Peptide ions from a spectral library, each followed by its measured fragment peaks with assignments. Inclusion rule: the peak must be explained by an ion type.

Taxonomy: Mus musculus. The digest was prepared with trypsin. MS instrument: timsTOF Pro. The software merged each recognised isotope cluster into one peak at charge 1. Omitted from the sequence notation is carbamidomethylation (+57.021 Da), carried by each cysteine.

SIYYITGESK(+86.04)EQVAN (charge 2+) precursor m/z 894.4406
> m=364.188 i=190 b3
> m=431.226 i=176 y4
> m=527.248 i=363 b4
> m=640.335 i=1000 b5
> m=723.377 i=246 b6-H2O
> m=741.378 i=564 b6
> m=774.392 i=136 y6
> m=794.396 i=174 y13++
> m=844.408 i=155 y7-NH3
> m=861.433 i=214 y7
> m=909.420 i=301 b8-H2O
> m=990.477 i=154 y8
> m=1014.471 i=133 b9
> m=1047.499 i=423 y9
> m=1148.541 i=467 y10
> m=1485.722 i=143 b12
> m=1566.785 i=147 b13-H2O
> m=1682.838 i=336 y14-H2O
Chance of being right: 90%